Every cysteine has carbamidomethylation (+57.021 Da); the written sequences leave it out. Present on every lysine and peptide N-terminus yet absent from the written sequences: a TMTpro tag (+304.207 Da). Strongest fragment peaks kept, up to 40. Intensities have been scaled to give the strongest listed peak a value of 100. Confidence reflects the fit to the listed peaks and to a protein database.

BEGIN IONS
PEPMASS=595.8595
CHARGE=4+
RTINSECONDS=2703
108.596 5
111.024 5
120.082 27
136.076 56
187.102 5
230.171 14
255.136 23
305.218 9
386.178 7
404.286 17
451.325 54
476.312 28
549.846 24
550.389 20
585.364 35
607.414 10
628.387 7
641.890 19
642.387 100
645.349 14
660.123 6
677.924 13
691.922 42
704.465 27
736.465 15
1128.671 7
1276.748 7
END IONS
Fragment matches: 451.325: y1+; 550.389: y2+; 736.465: y4+; 404.286: b1+; 476.312: b3++; 549.846: b4++; 585.364: b5++; 642.387: b6++; 691.922: b7++; 120.082: F immonium; 136.076: Y immonium; 305.218: tag ion
Interpretation: VKDFANVYVDAVK 99%
Mods: only the fixed ones
Elemental formula: C92[13C]21H181N19[15N]6O29
Theoretical neutral mass: 2379.3984 Da
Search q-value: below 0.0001
Organism: Mus musculus
Order not shown by the fragments: K2-D3, Y8-V9, D10-A11

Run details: Organism(s): Mus musculus. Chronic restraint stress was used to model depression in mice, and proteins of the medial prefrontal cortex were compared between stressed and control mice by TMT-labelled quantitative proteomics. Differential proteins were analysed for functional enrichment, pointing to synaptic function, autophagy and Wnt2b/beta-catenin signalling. Conditions of this sample: material: medial prefrontal cortex. Proteolysis was carried out with trypsin. Run on Orbitrap Fusion Lumos.